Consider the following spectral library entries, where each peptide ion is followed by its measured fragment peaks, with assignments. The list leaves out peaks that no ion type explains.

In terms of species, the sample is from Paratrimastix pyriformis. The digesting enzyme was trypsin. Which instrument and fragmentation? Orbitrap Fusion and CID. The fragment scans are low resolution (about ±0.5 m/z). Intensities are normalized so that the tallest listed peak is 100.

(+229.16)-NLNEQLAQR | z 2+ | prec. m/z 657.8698
<peaks>
286.26(8) = y(2)-NH3+
316.33(5) = a(1)+
344.31(27) = b(1)+
357.25(5) = y(3)-NH3+
374.35(6) = y(3)+
429.36(8) = a(2)+
457.34(15) = b(2)+
487.36(7) = y(4)+
571.34(20) = b(3)+
597.33(5) = y(5)-H2O+
615.35(39) = y(5)+
649.34(100) = precursor-H2O++
700.39(38) = b(4)+
744.46(9) = y(6)+
828.48(46) = b(5)+
858.52(27) = y(7)+
941.68(39) = b(6)+
971.67(28) = y(8)+
1012.70(35) = b(7)+
1140.73(25) = b(8)+
1141.70(4) = b(8)+ M+1
</peaks>
How sure: 99%

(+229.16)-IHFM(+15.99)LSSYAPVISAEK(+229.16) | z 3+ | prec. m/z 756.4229
<peaks>
376.28(14) = y(1)+
505.28(30) = y(2)+
522.65(13) = y(8)++
576.29(21) = y(3)+
603.89(13) = y(9)++ or b(8)-H2O++
648.63(100) = b(9)++
663.39(32) = y(4)+
664.51(10) = y(4)+ M+1
697.13(12) = b(10)++
746.68(31) = b(11)++
776.55(19) = y(5)+
777.53(7) = y(5)+ M+1
803.38(48) = b(12)++
846.86(27) = b(13)++
882.11(7) = b(14)++
946.89(18) = b(15)++
972.62(40) = y(7)+
1295.74(15) = b(9)+
</peaks>
How sure: 99%

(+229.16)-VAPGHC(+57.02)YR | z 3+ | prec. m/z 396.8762
<peaks>
175.15(5) = y(1)+
268.79(3) = b(4)-H2O++
301.34(5) = a(1)+
318.22(76) = y(4)++
329.31(34) = b(1)+
338.21(19) = y(2)+
346.37(36) = b(5)++
372.39(6) = a(2)+
390.96(27) = precursor-H2O+++
400.34(5) = b(2)+
426.33(11) = b(6)++
430.85(6) = y(7)++
498.24(100) = y(3)+
499.27(14) = y(3)+ M+1
554.38(83) = b(4)+
555.41(15) = b(4)+ M+1
635.18(11) = y(4)+
636.29(3) = y(4)+ M+1
692.27(14) = y(5)+
693.30(3) = y(5)+ M+1
</peaks>
How sure: 99%

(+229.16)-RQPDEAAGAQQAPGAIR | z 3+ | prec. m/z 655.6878
<peaks>
363.90(100) = b(4)++
428.26(22) = b(5)++
499.16(29) = b(7)++
513.39(57) = y(5)+
527.94(19) = b(8)++
563.38(31) = b(9)++
584.26(52) = y(6)+
627.40(25) = b(10)++
691.19(47) = b(11)++
712.39(30) = y(7)+
726.86(56) = b(12)++ or y(15)++
803.99(21) = b(14)++
1239.62(34) = y(13)+
</peaks>
How sure: 99%